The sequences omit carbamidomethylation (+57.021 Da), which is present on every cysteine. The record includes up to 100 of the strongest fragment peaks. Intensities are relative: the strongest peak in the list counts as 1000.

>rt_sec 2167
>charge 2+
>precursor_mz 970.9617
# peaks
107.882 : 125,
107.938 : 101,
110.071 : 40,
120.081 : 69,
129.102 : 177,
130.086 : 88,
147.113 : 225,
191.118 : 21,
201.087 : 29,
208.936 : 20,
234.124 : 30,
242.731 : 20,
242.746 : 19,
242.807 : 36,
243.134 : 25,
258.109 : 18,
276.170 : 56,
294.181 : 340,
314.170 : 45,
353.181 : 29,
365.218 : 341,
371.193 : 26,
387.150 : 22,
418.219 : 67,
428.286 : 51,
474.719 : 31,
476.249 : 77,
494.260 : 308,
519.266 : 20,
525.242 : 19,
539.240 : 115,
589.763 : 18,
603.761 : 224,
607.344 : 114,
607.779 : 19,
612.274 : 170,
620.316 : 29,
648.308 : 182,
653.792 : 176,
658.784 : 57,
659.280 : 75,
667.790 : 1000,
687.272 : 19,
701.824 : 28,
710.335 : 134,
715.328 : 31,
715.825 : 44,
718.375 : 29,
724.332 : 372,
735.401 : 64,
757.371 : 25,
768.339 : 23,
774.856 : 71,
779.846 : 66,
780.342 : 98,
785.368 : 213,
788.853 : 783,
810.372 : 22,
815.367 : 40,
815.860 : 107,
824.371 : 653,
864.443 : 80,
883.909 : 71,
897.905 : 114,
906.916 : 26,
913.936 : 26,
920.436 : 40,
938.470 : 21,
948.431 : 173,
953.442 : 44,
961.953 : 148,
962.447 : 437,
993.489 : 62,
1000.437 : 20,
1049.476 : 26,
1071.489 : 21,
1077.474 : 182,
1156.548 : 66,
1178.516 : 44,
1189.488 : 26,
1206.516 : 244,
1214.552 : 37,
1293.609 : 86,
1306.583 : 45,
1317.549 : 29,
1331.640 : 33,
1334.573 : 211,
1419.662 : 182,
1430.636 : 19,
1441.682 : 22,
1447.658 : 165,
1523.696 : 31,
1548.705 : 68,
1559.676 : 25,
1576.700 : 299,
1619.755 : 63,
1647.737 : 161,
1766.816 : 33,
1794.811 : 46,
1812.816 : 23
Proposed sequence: NFRTEHYEEQIEAFK (prob. 0.99)
Mods: none
Chemical formula: C87H125N23O28
Organism: Homo sapiens
Neutral mass: 1939.909 Da
Residues the ladder does not order: F2-R3
Labelled peaks:
| m/z | ion |
|---|---|
| 110.071 | Imm-H |
| 120.081 | Imm-F |
| 129.102 | y1-H2O |
| 130.086 | y1-NH3 |
| 147.113 | y1 |
| 201.087 | EA internal |
| 234.124 | a2 |
| 243.134 | IE internal |
| 258.109 | EQ internal |
| 276.170 | y2-H2O |
| 294.181 | y2 |
| 314.170 | IEA internal |
| 353.181 | EQI-H2O internal |
| 365.218 | y3 |
| 371.193 | EQI internal |
| 387.150 | EEQ internal |
| 418.219 | b3 |
| 474.719 | b7(2+) |
| 476.249 | y4-H2O |
| 494.260 | y4 |
| 519.266 | b4 |
| 539.240 | b8(2+) |
| 603.761 | b9(2+) |
| 607.344 | y5 |
| 620.316 | a5 |
| 648.308 | b5 |
| 658.784 | b10-H2O(2+) |
| 659.280 | b10-NH3(2+) |
| 667.790 | b10(2+) |
| 715.328 | b11-H2O(2+) |
| 715.825 | b11-NH3(2+) |
| 718.375 | y6-NH3 |
| 724.332 | b11(2+) |
| 735.401 | y6 |
| 757.371 | a6 |
| 768.339 | b6-NH3 |
| 779.846 | b12-H2O(2+) |
| 780.342 | b12-NH3(2+) |
| 785.368 | b6 |
| 788.853 | b12(2+) |
| 815.367 | b13-H2O(2+) |
| 815.860 | b13-NH3(2+) |
| 824.371 | b13(2+) |
| 864.443 | y7 |
| 897.905 | b14(2+) |
| 913.936 | y14(2+) |
| 920.436 | a7 |
| 948.431 | b7 |
| 961.953 | precursor-H2O(2+) |
| 962.447 | precursor-NH3(2+) |
| 993.489 | y8 |
| 1049.476 | a8 |
| 1077.474 | b8 |
| 1156.548 | y9 |
| 1178.516 | a9 |
| 1189.488 | b9-NH3 |
| 1206.516 | b9 |
| 1293.609 | y10 |
| 1306.583 | a10 |
| 1317.549 | b10-NH3 |
| 1334.573 | b10 |
| 1419.662 | a11 |
| 1430.636 | b11-NH3 |
| 1447.658 | b11 |
| 1523.696 | y12 |
| 1548.705 | a12 |
| 1559.676 | b12-NH3 |
| 1576.700 | b12 |
| 1647.737 | b13 |
| 1766.816 | a14 |
| 1794.811 | b14 |

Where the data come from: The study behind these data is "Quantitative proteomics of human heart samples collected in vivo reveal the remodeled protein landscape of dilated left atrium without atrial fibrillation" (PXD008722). Sampled organism(s): Homo sapiens. Experimental condition: material: right atrium biopsy; clinical group: mitral valve regurgitation; fraction: 4. Proteolysis: trypsin. Fragment spectra were generated by HCD and measured on Q Exactive.